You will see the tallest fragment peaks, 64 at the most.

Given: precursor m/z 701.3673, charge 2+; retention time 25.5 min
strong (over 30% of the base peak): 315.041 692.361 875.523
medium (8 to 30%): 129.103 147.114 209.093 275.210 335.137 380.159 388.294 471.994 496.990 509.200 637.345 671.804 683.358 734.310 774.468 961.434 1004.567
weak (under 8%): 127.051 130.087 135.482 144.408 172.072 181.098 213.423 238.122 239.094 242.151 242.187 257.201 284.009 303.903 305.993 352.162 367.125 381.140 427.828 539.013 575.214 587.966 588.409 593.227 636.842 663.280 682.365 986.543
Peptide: Q(deam)PGNETADTVLKK - 95% or QPGN(deam)ETADTVLKK - 5%
Molecular formula: C59H100N16O23
Calculated monoisotopic mass: 1400.7147 Da
Precursor mass error: +3.8 ppm
Matched intensity: 59%
Source protein: Prefoldin subunit 3 (VBP1, P61758)
Protein positions: 40-52
Taxon: Homo sapiens
Peak labels for the first candidate:
129.103 y1-H2O
130.087 y1-NH3
147.114 y1
172.072 int GN
209.093 b2-H2O
242.187 int LK
257.201 y2-H2O
275.210 y2
380.159 b4-H2O
381.140 b4-NH3
388.294 y3
509.200 b5-H2O
588.409 y5
636.842 y12^2
692.361 precursor-H2O^2
774.468 y7
875.523 y8
986.543 y9-H2O
1004.567 y9

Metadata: The sample under study is from Homo sapiens. The protease here was trypsin. The spectra were recorded with HCD fragmentation.